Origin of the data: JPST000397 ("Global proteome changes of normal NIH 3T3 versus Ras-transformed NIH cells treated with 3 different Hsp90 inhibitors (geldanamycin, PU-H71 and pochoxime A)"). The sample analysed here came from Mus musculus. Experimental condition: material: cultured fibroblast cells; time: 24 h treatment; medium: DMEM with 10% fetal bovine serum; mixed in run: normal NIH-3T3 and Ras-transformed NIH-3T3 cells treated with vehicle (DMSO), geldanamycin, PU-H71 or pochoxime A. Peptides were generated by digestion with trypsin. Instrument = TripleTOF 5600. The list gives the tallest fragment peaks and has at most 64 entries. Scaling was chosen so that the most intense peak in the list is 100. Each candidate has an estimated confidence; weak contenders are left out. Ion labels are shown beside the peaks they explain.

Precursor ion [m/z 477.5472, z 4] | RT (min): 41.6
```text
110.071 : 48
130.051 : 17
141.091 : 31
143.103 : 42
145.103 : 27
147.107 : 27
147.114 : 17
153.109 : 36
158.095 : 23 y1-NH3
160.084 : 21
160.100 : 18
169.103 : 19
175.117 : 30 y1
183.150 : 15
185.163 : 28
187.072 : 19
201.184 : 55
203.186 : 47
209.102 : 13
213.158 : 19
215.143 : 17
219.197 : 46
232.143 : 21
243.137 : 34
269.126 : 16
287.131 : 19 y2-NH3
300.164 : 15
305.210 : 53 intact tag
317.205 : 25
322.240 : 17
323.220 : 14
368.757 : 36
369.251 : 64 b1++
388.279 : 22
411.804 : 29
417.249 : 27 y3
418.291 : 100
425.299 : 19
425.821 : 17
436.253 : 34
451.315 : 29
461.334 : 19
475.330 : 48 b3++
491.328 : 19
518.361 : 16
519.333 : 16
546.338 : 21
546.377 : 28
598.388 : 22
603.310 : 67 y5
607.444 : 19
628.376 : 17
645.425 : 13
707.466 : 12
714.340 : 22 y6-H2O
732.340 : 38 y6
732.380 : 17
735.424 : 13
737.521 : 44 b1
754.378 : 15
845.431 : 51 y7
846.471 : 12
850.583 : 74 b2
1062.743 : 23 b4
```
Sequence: (+304.21)-K(+304.21)LVILEGELER
Probability: 99%
PTMs: an iTRAQ 8-plex tag on the N-terminus and an iTRAQ 8-plex tag on K1 | Formula: C72[13C]14H151N21[15N]2O24 | Monoisotopic mass: 1906.1713 Da | Bond coverage: 8 of 10 | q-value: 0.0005 | Source protein: Tropomyosin beta chain (Tpm2, P58774) | Residues: 168-178 | Taxon: Mus musculus | Neutral mass: 1906.160 Da | Stretches of unproven order: G7-E8, L9-E10